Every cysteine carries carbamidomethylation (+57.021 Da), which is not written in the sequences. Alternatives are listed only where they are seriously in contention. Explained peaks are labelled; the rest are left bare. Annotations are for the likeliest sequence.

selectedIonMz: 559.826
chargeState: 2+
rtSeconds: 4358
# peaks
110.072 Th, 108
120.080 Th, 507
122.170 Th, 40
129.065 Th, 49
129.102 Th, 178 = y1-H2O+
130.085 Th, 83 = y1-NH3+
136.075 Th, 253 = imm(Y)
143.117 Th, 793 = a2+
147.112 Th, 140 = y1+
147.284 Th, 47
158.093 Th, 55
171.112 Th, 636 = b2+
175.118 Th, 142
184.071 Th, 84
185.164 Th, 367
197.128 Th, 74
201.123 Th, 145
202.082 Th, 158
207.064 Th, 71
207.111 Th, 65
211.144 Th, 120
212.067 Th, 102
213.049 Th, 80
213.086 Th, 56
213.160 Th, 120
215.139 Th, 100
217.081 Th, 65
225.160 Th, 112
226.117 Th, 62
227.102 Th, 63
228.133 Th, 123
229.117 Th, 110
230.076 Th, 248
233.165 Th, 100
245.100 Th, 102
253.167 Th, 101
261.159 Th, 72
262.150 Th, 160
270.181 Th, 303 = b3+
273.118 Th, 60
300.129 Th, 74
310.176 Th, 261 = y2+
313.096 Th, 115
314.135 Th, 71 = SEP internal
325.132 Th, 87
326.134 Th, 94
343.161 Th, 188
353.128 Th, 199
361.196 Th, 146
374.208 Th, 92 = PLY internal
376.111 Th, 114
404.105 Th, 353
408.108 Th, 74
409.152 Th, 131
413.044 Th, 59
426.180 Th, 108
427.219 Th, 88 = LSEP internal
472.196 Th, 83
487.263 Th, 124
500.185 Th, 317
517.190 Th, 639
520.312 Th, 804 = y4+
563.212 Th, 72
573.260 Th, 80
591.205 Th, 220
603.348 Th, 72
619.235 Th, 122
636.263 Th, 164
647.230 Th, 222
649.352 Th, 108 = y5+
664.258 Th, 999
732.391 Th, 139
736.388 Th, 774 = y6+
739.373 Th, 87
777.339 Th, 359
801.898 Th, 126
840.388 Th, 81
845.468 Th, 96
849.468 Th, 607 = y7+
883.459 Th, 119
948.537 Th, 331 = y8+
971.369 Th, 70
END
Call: GIVLSEPLYK (99%)
Calculated monoisotopic mass: 1117.6383 Da
Matched intensity: 36%
Bond coverage: 7 of 9
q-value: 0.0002
Measured neutral mass: 1117.637 Da
Residues the ladder does not order: G1-I2, P7-L8

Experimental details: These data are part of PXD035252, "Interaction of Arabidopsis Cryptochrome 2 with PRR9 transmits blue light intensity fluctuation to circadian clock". Sample organism: Arabidopsis thaliana. The study asks how blue light intensity reaches the Arabidopsis circadian clock, showing that CRY2 binds the clock protein PRR9 and limits its phosphorylation. Immunoprecipitation-mass spectrometry of PRR9-GFP from blue-light-exposed transgenic seedlings, in biological replicates, was used to map in vivo PRR9 phosphorylation sites. Sample details: genotype: PRR9:PRR9-GFP transgenic; material: seedlings; treatment: blue light 40 µmol m-2 s-1; time: 5 h blue light from ZT0 (ZT5); medium: MS medium with 3% sucrose; extract: GFP-Trap immunoprecipitation of PRR9-GFP, on-bead trypsin digest. Protein cleavage by trypsin. Instrument: Orbitrap Fusion Lumos, HCD.